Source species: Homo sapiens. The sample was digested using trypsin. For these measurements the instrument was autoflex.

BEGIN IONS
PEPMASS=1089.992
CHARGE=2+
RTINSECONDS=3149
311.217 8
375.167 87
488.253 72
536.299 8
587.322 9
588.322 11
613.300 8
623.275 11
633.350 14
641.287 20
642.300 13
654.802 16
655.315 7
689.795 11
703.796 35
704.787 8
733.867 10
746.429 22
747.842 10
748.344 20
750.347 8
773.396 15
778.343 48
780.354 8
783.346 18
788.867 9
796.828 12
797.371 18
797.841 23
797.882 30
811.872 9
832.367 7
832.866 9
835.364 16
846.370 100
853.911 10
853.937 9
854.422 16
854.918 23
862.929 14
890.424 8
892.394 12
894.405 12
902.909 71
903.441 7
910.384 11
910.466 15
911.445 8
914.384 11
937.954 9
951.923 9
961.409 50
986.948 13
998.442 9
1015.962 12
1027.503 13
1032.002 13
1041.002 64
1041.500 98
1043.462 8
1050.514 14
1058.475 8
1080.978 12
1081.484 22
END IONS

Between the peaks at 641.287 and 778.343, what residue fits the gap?
The gap comes to 137.056. The residue that fits is histidine (H), residue mass 137.059.

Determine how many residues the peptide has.
Length: 20 residues.

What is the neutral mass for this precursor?
Neutral mass = 2 × (m/z − 1.00728) = 2177.969 Da.

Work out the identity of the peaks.
* 375.167 = y4
* 488.253 = y5
* 536.299 = internal IHWV
* 587.322 = y6
* 623.275 = b6-H2O
* 633.350 = internal PIHWV
* 641.287 = b6
* 654.802 = b13-H3PO4 2+
* 703.796 = b13 2+
* 746.429 = internal PIHWVL
* 747.842 = b14-H3PO4 2+
* 750.347 = a7
* 773.396 = y7
* 778.343 = b7
* 796.828 = b14 2+
* 797.371 = b15-H3PO4 2+
* 835.364 = b8
* 846.370 = b15 2+
* 853.911 = b16-H3PO4 2+
* 892.394 = b9
* 902.909 = b16 2+
* 910.466 = y8
* 937.954 = b18-H3PO4 2+
* 961.409 = b10-H3PO4
* 986.948 = b18 2+
* 1041.002 = prec-H3PO4 2+
* 1041.500 = prec-H3PO4 2+ M+1
* 1058.475 = b11-H3PO4
* 1080.978 = prec-H2O 2+
* 1081.484 = prec-NH3 2+

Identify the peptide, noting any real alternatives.
1. LSSESHHGGS[Phospho]PIHWVLPAGM (0.99)

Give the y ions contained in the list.
y4, y5, y6, y7 and y8.

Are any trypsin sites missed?
Count: 0.

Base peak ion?
The peak at m/z 846.370 is b15 2+: the first 15 residues (LSSESHHGGSPIHWV), charge 2+.